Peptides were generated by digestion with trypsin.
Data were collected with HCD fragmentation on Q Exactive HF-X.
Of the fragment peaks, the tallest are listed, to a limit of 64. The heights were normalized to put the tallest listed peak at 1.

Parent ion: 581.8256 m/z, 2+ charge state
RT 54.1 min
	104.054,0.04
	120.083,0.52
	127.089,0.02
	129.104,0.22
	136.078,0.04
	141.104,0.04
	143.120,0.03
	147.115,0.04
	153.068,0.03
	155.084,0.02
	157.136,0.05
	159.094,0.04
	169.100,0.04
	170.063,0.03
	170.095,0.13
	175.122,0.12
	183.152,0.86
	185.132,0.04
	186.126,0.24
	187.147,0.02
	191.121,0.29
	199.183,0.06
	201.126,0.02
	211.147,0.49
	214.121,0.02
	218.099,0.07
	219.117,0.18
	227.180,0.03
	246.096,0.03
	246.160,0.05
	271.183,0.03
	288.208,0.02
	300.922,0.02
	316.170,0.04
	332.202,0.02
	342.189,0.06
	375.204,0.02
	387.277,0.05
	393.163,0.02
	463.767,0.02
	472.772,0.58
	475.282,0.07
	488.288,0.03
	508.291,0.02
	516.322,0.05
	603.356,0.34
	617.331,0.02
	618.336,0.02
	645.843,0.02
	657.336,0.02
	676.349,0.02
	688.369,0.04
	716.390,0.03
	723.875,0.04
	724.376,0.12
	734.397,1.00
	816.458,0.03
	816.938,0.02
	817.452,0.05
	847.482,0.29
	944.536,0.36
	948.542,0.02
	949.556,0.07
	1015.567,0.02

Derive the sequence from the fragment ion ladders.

The precursor has m/z 581.8256 and charge 2+, which gives a neutral mass of 1161.637 Da.

y ladder, read from the C-terminal end, beginning with water plus a proton (19.018):
y1 175.122: +156.104 = R
y2 288.208: +113.086 = L/I
y3 387.277: +99.069 = V
y4 516.322: +129.045 = E
y5 603.356: +87.034 = S
y6 734.397: +131.041 = M
y7 847.482: +113.085 = L/I
y8 944.536: +97.054 = P
y9 1015.567: +71.031 = A
From the last y ion up to MH+: 147.08 = F

The b ions, taken from the N-terminus, build up from a proton (1.007):
b2 219.117: +218.110 = a gap consistent with A + F
b3 316.170: +97.053 = P

Matched to FAPIMSEVIR, 1161.622 Da calc. Note that the steps do not separate L from I.

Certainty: very strong
Fragment ions: imm(M) 104.054, imm(F) 120.083, internal AP-CO 141.104, internal AP 169.100, y(1)+ 175.122, internal PI-CO 183.152, a(2)+ 191.121, internal PI 211.147, b(2)+ 219.117, y(2)-NH3+ 271.183, y(2)+ 288.208, b(3)+ 316.170, internal PIM 342.189, y(3)+ 387.277, y(8)-H2O++ 463.767, y(8)++ 472.772, y(9)++ 508.291, y(4)+ 516.322, y(5)+ 603.356, internal PIMSEV 657.336, y(6)-H2O+ 716.390, y(6)+ 734.397, y(7)+ 847.482, y(8)+ 944.536, y(9)+ 1015.567